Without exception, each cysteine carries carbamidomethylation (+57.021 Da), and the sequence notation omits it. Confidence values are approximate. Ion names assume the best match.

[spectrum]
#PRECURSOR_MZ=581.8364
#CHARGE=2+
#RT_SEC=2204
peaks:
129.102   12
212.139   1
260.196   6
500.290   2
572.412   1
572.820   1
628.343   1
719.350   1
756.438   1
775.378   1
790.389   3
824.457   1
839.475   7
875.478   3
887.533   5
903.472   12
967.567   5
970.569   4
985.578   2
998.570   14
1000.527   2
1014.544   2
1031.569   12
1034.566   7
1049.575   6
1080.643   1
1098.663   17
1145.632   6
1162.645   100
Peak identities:
260.196 → y2
572.412 → y5
887.533 → y7
1034.566 → y8
719.350 → b5
790.389 → b6
903.472 → b7
1031.569 → b8
970.569 → y8-CH4SO
212.139 → b2-CH4SO
839.475 → b7-CH4SO
967.567 → b8-CH4SO
1014.544 → b8-NH3
875.478 → a7
Top candidate: KM[Oxidation]WEKAIKL, 99%
Mods: oxidation on M2
Formula: C54H91N13O13S
Matched intensity: 29%
Backbone bonds with an ion: 7 of 8
Source protein: Dedicator of cytokinesis protein 5 (DOCK5, Q9H7D0)
Position in protein: 1312-1320
Precursor neutral mass: 1161.658 Da
Residues whose order the peaks leave open: W3-E4

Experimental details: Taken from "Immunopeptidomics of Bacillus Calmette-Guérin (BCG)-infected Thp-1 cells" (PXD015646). The sample: organism: Homo sapiens infected with Mycobacterium bovis BCG; strain: THP-1; material: macrophage-like cells (PMA-differentiated); treatment: infection with BCG-GFP; extract: HLA class I-bound peptides (W6/32 immunoprecipitation); fraction: pooled even HPLC fractions. No enzymatic digestion preceded the measurement of these peptides. MS instrument: Orbitrap Fusion Lumos.